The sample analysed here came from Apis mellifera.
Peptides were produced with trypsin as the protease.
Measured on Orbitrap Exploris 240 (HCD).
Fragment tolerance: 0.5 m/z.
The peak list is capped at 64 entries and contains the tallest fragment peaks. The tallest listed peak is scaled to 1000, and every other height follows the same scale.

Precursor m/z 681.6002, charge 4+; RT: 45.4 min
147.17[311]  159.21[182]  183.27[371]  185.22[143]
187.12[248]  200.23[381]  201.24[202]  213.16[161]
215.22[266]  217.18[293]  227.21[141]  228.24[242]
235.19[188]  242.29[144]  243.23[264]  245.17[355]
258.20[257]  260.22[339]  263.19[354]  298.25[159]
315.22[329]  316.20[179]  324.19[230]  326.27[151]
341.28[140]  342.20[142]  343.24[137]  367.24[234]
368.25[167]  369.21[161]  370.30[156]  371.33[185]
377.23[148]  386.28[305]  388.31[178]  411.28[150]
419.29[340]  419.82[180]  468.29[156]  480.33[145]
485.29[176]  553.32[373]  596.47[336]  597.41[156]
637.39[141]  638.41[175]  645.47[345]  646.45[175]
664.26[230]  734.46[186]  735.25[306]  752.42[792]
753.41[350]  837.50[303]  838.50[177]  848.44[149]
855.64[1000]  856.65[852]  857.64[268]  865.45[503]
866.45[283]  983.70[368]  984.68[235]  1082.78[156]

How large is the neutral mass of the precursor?
Mass (neutral) 2722.372 Da, computed as (m/z − 1.00728) × 4.

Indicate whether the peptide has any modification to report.
No.

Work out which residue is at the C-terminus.
That is lysine (K).

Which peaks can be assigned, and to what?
{"147.17": "y1", "159.21": "W immonium", "200.23": "b2", "242.29": "y2-H2O", "243.23": "y2-NH3", "260.22": "y2", "371.33": "y3-NH3", "386.28": "b3", "388.31": "y3", "637.39": "b5", "645.47": "y6", "646.45": "y6+i", "752.42": "b6", "753.41": "b6+i", "848.44": "b7-NH3", "855.64": "y8", "865.45": "b7", "866.45": "b7+i", "983.70": "y9", "984.68": "y9+i", "1082.78": "y10"}

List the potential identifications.
AQWHNDIFDEAGEQVKPISGLQLK
How sure: 99%

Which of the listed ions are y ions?
y1, y2, y3, y6, y8, y9 and y10.

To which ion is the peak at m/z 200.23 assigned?
The signal at m/z 200.23 is annotated b2: the first 2 residues (AQ), charge 1+.

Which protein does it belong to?
Sex-regulated protein janus-A (100576467, A0A7M7G9V0), residues 76 to 99.

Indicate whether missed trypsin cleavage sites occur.
None.